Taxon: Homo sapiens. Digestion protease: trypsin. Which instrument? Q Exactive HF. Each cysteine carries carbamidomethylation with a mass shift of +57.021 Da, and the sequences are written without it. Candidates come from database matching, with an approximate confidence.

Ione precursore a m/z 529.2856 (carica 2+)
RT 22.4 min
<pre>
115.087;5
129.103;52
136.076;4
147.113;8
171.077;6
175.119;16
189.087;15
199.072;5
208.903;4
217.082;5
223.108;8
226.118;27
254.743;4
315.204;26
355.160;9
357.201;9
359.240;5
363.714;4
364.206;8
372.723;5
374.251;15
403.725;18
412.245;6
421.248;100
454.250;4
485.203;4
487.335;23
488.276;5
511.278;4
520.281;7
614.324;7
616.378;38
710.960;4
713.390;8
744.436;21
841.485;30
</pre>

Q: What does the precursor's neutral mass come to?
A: In daltons, 1056.557, from (m/z − 1.00728) × 2.

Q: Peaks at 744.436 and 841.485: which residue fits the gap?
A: Observed difference: 97.049. Matching residue: proline (P). Residue mass: 97.053.

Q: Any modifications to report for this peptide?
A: No, there is none to report.

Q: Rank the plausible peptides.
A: ESPQEIARK (confidence 99%)

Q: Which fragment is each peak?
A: 129.10 -> y1-H2O; 147.11 -> y1; 189.09 -> a2; 199.07 -> b2-H2O; 217.08 -> b2; 226.12 -> int(PQ); 355.16 -> int(PQE); 363.71 -> y6-H2O++; 364.21 -> y6-NH3++; 372.72 -> y6++; 374.25 -> y3; 412.25 -> y7-H2O++; 421.25 -> y7++; 487.34 -> y4; 520.28 -> precursor-H2O++; 616.38 -> y5; 744.44 -> y6; 841.49 -> y7

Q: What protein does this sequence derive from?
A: Sorbitol dehydrogenase (SORD, Q00796), residues 227 to 235.

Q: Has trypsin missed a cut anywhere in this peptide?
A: Missed sites: 1, after R8.

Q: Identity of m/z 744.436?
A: At m/z 744.436: y6, corresponding to the last 6 residues (QEIARK), charge 1+.